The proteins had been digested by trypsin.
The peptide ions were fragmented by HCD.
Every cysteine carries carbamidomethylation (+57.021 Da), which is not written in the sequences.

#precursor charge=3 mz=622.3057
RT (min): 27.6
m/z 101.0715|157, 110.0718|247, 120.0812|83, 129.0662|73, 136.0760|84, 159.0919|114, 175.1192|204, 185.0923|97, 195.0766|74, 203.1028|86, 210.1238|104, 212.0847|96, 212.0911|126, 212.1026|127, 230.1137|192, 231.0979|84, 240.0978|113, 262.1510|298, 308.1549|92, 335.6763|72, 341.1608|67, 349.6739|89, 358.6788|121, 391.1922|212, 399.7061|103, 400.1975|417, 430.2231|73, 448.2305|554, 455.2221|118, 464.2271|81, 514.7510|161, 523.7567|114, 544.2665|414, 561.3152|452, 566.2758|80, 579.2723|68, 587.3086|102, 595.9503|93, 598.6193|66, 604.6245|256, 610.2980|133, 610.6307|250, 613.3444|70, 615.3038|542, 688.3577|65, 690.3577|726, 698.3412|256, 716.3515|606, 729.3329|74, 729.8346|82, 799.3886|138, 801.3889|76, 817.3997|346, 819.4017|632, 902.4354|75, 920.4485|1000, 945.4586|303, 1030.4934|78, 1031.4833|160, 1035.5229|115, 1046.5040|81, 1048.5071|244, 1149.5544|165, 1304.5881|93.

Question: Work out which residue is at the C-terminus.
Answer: R, that is, arginine.

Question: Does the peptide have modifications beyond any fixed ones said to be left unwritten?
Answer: Nope.

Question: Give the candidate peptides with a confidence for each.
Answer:
1) RLCNATTQTEELWSR | confident, 99%

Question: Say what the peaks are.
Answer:
- y1, 175.1192
- y2, 262.1510
- y3, 448.2305
- y4, 561.3152
- y5, 690.3577
- y6, 819.4017
- y7, 920.4485
- y8, 1048.5071
- y9, 1149.5544
- b3, 430.2231
- b4, 544.2665
- b5, 615.3038
- b5(2+), 308.1549
- b6, 716.3515
- b6(2+), 358.6788
- b7, 817.3997
- b8, 945.4586
- b9, 1046.5040
- b9(2+), 523.7567
- b11, 1304.5881
- y6-18, 801.3889
- y7-18, 902.4354
- y8-18, 1030.4934
- y8-17, 1031.4833
- y9-18(2+), 566.2758
- b6-18, 698.3412
- b6-18(2+), 349.6739
- b7-18, 799.3886
- b7-18(2+), 400.1975
- b8-18(2+), 464.2271
- b9-18(2+), 514.7510
- b10-18(2+), 579.2723
- a5, 587.3086
- a6, 688.3577
- TT-18 internal, 185.0923
- TT internal, 203.1028
- TQ-18 internal, 212.1026
- TQ internal, 230.1137
- TE internal, 231.0979
- immonium Q, 101.0715
- immonium W, 159.0919

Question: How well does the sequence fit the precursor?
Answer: Compared with the calculated m/z (622.3039), the error amounts to +3.0 ppm.

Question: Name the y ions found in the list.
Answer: y1, y2, y3, y4, y5, y6, y7, y8 and y9.